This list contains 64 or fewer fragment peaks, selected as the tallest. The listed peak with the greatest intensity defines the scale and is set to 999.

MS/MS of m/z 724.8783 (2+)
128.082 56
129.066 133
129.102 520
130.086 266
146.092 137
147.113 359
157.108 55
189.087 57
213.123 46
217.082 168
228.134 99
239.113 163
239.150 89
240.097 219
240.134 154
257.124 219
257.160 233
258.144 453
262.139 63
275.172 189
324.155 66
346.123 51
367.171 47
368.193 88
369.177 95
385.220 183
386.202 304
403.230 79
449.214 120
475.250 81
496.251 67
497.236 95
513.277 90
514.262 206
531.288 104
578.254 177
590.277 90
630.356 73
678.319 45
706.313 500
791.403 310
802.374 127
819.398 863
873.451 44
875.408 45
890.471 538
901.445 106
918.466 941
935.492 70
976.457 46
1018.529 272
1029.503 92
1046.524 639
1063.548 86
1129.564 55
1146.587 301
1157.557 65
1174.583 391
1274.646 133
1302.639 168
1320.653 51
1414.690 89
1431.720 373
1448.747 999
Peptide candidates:
1. RYEEQLVQQQK, probability 99%
Modifications: none | Formula: C62H101N19O21 | Mass error: +0.1 ppm | Matched intensity: 78% | Neutral mass: 1447.742 Da
Fragment matches: 147.113 (y1); 275.172 (y2); 403.230 (y3); 531.288 (y4); 630.356 (y5); 449.214 (b3); 578.254 (b4); 706.313 (b5); 819.398 (b6); 918.466 (b7); 1046.524 (b8); 1174.583 (b9); 1302.639 (b10); 129.102 (y1-H2O); 130.086 (y1-NH3); 257.160 (y2-H2O); 258.144 (y2-NH3); 385.220 (y3-H2O); 386.202 (y3-NH3); 513.277 (y4-H2O); 514.262 (y4-NH3); 1274.646 (y10-H2O); 802.374 (b6-NH3); 901.445 (b7-NH3); 1029.503 (b8-NH3); 1157.557 (b9-NH3); 678.319 (a5); 791.403 (a6); 890.471 (a7); 1018.529 (a8); 1146.587 (a9); 1448.747 (p); 228.134 (internal-VQ); 257.124 (internal-QQ)

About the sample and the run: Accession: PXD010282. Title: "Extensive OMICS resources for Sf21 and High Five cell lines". The study's record names Spodoptera frugiperda and Trichoplusia ni. The sample: strain: Sf21; material: cells; extract: tryptic peptides, high pH reversed-phase prefractionated; method: MaxQuant Andromeda peak list, HCD FTMS. The peptides come from proteins digested with trypsin. Where isotope peaks gave a fragment's charge, it was converted to its singly charged m/z.